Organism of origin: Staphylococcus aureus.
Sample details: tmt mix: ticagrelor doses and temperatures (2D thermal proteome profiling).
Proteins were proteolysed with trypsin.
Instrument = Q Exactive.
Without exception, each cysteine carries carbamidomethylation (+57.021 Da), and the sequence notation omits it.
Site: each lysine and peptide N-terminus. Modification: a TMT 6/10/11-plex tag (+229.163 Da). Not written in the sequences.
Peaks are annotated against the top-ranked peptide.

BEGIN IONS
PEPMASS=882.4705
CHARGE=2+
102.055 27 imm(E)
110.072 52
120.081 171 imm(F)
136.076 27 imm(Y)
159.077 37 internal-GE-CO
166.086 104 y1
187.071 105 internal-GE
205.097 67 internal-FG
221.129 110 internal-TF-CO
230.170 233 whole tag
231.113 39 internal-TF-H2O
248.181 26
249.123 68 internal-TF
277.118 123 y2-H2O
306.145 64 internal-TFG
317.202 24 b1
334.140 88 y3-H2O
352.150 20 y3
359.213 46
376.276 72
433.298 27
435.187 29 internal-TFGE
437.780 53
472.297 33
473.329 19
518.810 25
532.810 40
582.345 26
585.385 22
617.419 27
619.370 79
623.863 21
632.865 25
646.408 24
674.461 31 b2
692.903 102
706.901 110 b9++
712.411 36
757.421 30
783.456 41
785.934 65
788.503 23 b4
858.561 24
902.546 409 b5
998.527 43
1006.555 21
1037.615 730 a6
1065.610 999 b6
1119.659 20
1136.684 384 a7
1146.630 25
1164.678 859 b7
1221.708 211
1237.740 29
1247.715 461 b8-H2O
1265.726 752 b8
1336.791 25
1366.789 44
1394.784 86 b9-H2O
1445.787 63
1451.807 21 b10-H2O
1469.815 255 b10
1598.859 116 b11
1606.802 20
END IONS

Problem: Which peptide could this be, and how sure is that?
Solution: SKGGNYVTFGEF - 99%

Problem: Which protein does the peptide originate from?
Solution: Large ribosomal subunit protein uL16 (rplP, Q99S28), residues 21 to 32.